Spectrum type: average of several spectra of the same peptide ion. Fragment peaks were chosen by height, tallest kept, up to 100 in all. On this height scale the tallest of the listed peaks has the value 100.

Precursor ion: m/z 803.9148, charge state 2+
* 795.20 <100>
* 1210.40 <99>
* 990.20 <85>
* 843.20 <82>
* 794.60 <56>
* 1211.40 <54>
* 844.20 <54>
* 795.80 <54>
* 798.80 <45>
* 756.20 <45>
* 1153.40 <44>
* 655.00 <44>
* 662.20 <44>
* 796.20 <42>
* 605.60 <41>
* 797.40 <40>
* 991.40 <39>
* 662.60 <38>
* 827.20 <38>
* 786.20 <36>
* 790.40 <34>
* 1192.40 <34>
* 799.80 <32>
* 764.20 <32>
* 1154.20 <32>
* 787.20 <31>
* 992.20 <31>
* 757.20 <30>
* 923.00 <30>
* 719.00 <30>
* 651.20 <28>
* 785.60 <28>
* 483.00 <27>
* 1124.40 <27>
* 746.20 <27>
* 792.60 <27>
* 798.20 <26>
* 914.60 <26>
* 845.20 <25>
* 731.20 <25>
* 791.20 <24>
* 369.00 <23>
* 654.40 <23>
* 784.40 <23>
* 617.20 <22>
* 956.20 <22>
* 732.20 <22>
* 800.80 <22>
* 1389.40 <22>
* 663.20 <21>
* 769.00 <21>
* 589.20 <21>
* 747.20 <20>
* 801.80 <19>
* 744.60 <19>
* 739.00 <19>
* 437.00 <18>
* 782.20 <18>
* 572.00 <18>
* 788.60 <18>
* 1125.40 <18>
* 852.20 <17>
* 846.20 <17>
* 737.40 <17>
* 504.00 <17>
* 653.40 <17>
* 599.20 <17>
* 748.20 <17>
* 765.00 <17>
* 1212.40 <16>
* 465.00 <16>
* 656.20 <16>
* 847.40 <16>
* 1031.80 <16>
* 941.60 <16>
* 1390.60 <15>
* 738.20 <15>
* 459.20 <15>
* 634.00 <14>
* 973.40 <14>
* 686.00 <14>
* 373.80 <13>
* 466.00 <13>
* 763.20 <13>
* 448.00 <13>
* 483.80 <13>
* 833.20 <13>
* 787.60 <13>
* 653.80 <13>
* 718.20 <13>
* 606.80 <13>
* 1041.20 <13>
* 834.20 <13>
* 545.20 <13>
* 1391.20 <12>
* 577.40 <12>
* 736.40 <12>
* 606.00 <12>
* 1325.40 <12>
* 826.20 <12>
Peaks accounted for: y4 at 483.00 | y6 at 655.00 | y7 at 756.20 | y8 at 843.20 | y9 at 990.20 | y10 at 1153.40 | y11 at 1210.40 | y11 2+ at 605.60 | y12 2+ at 662.20 | b6 at 617.20 | b7 at 764.20 | b11 at 1124.40 | y8-NH3 at 826.20 | b6-H2O at 599.20 | b7-H2O at 746.20 | b8-H2O at 833.20 | a6 at 589.20 | p-H2O 2+ at 794.60 | y8 M+1 at 844.20 | b11 M+1 at 1125.40 | y11 M+1 at 1211.40
Candidate peptides:
  LGILGYFSTGDQHAK: 0.99
Modified residues: none | Backbone bonds with an ion: 8 of 14 | Order taken from the database: L1-I3, G10-D11, Q12-K15

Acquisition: The sample under study is from Danio rerio. Ions fragmented via CID. MS2 resolution: low (0.5 m/z tolerance).